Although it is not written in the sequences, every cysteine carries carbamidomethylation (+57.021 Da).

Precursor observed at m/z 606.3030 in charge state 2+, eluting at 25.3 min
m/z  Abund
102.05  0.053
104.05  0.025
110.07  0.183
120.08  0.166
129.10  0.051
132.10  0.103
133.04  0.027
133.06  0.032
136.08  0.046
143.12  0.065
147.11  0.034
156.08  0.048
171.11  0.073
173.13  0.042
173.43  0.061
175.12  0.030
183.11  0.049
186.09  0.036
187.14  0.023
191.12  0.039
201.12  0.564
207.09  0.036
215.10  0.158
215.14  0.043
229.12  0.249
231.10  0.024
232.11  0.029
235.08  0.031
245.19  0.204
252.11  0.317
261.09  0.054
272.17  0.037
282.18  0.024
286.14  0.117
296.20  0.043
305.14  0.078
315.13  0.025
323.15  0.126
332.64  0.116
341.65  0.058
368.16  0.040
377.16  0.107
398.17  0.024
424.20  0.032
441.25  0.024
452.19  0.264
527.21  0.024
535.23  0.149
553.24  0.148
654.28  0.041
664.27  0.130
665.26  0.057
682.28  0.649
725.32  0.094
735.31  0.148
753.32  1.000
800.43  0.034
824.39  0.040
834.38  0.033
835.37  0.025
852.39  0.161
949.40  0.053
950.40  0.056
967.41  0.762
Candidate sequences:
- HNAETEAVDLL (prob. 0.99)
Share of listed intensity explained: 85%
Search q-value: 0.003
Specificity: one end was not made by the enzyme
Peak annotations:
b(7)	753.32
b(9)	967.41
b(6)	682.28
internal DL-CO	201.12
b(2)	252.11
b(4)	452.19
internal DL	229.12
y(2)	245.19
immonium H	110.07
b(8)	852.39
internal VD	215.10
b(5)-H2O	535.23
b(5)	553.24
b(7)-H2O	735.31
b(6)-H2O	664.27
b(3)	323.15
internal AVD	286.14
b(6)-H2O^2	332.64
b(7)^2	377.16
y(1)	132.10
a(7)	725.32
b(3)-H2O	305.14
internal AV	171.11
internal AV-CO	143.12
b(6)^2	341.65
b(9)-H2O isotope	950.40
immonium E	102.05
b(9)-H2O	949.40
b(7)-H2O^2	368.16
a(8)	824.39
internal NA	186.09
a(4)	424.20
b(2)-NH3	235.08
b(8)-NH3	835.37
internal NAE	315.13
internal ET	231.10

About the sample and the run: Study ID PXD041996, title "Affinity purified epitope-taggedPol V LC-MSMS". Species of origin: Arabidopsis thaliana. Sample details: strain: T87 cell line; material: cultured cells; genotype: stably expressing 3xFLAG-10xHis-NRPE1 and GFP; extract: anti-FLAG affinity purified Pol V complex; medium: JPL3 medium. The peptides come from proteins digested with trypsin. Precursors were fragmented using HCD; instrument: Q Exactive.